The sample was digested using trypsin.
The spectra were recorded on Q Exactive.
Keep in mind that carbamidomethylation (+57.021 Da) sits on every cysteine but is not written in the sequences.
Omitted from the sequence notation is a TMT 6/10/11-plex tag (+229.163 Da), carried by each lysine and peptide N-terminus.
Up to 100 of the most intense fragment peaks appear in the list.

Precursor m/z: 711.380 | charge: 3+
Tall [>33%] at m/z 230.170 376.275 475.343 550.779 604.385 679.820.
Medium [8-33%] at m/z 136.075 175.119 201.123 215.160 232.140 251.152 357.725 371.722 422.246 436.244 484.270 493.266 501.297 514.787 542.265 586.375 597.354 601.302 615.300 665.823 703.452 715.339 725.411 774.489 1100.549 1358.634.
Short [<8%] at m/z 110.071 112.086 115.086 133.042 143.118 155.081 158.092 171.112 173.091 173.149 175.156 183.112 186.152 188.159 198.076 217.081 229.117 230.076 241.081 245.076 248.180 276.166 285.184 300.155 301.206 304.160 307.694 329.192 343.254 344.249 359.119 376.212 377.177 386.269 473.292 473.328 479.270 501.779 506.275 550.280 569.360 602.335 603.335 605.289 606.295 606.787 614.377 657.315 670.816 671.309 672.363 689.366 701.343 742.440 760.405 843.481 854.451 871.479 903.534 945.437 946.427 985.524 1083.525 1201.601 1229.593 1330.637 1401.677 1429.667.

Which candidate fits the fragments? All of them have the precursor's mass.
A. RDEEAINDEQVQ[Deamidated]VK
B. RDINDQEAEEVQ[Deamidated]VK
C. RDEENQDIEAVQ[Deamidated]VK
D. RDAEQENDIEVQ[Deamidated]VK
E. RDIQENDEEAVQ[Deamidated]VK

E, that is, RDIQENDEEAVQ[Deamidated]VK.

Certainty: 99%
Marked peaks: 112.086 is immonium R-NH3 | 143.118 is internal AV-CO | 171.112 is internal AV | 201.123 is internal DI-CO | 217.081 is internal DE-CO | 229.117 is internal DI | 230.076 is internal ND | 230.170 is tag ion | 245.076 is internal DE | 251.152 is b2++ | 300.155 is internal EAV | 307.694 is b3++ | 359.119 is internal END | 371.722 is b4++ | 376.275 is y1 | 386.269 is b1 | 436.244 is b5++ | 475.343 is y2 | 484.270 is b2-NH3 | 493.266 is b6++ | 501.297 is b2 | 542.265 is b7-NH3++ | 550.779 is b7++ | 586.375 is y3-H2O | 597.354 is b3-NH3 | 604.385 is y3 | 606.295 is b8-H2O++ | 606.787 is b8-NH3++ | 614.377 is b3 | 615.300 is b8++ | 670.816 is b9-H2O++ | 671.309 is b9-NH3++ | 679.820 is b9++ | 703.452 is y4 | 715.339 is b10++ | 725.411 is b4-NH3 | 742.440 is b4 | 774.489 is y5 | 843.481 is a5 | 854.451 is b5-NH3 | 871.479 is b5 | 903.534 is y6 | 985.524 is b6 | 1083.525 is b7-NH3 | 1100.549 is b7 | 1201.601 is a8 | 1229.593 is b8 | 1330.637 is a9 | 1358.634 is b9 | 1401.677 is a10 | 1429.667 is b10